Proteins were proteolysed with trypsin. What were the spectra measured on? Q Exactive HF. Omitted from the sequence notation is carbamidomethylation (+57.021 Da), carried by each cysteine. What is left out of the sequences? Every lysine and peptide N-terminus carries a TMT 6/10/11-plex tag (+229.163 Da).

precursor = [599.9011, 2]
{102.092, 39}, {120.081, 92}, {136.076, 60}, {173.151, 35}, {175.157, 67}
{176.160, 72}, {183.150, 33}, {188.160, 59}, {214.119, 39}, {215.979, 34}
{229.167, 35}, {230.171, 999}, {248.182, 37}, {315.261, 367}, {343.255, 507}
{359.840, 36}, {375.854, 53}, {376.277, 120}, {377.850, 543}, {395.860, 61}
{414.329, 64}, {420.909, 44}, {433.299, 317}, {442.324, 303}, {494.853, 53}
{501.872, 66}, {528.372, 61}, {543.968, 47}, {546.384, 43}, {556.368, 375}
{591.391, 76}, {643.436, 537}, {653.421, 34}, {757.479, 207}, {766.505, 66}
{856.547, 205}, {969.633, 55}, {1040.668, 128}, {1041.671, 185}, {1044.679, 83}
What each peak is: 376.277 is y1 | 433.299 is y2 | 546.384 is y3 | 643.436 is y4 | 757.479 is y5 | 856.547 is y6 | 343.255 is b1 | 442.324 is b2 | 556.368 is b3 | 653.421 is b4 | 766.505 is b5 | 315.261 is a1 | 414.329 is a2 | 528.372 is a3 | 591.391 is p-NH3 2+ | 214.119 is VN internal | 230.171 is tag ion
Sequences that fit:
#1 IVNPIGK: near certain
Molecular formula: C50[13C]8H101N11[15N]2O13
Calculated monoisotopic mass: 1197.7851 Da
Mass error: +2.1 ppm
Matched intensity: 69%
Residues the ladder does not order: none